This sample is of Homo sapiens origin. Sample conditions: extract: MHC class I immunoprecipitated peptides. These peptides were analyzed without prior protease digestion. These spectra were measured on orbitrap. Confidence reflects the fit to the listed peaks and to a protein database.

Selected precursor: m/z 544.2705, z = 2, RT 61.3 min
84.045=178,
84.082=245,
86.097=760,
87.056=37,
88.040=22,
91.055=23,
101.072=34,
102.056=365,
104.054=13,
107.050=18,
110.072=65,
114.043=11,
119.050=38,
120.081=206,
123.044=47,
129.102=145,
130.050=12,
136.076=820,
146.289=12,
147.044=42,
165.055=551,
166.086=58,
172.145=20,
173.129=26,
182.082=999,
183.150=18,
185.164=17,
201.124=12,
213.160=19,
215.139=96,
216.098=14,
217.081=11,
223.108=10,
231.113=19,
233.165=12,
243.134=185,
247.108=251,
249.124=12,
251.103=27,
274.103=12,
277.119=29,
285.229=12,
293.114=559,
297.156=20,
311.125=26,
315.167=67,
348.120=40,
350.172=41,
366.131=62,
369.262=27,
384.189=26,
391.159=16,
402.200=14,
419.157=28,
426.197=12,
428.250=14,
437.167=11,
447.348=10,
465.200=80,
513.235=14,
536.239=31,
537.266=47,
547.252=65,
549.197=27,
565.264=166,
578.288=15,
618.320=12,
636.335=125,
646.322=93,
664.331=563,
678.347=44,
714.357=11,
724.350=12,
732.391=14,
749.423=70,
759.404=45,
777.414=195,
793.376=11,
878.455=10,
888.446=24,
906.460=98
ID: KADSYVLEY, near certain, 99%
Mods: none; Theoretical neutral mass: 1086.5233 Da; Precursor error: +2.9 ppm; Explained intensity: 75%; Backbone bonds with an ion: 6 of 8; From protein: E3 ubiquitin-protein ligase TRIM36 (TRIM36, Q9NQ86); Location: 444-452; Taxon: Homo sapiens
Explained peaks:
* 182.082 = y1
* 136.076 = imm. Y
* 86.097 = imm. L/I
* 664.331 = b6
* 293.114 = y2-H2O
* 102.056 = imm. E
* 84.082 = imm. K-NH3
* 777.414 = b7
* 243.134 = internal-LE
* 84.045 = imm. E-H2O
* 565.264 = b5
* 636.335 = a6
* 906.460 = b8
* 215.139 = internal-LE-CO
* 646.322 = b6-H2O
* 465.200 = internal-DSYV
* 749.423 = a7
* 315.167 = b3
* 547.252 = b5-H2O
* 366.131 = internal-DSY
* 537.266 = a5
* 759.404 = b7-H2O
* 350.172 = internal-SYV
* 348.120 = internal-DSY-H2O
* 251.103 = internal-SY
* 384.189 = b4-H2O
* 311.125 = y2
* 888.446 = b8-H2O
* 88.040 = imm. D
* 297.156 = b3-H2O
* 172.145 = a2
* 213.160 = internal-VL
* 185.164 = internal-VL-CO
* 402.200 = b4
* 274.103 = internal-ADS
* 437.167 = internal-ADSY
* 223.108 = internal-SY-CO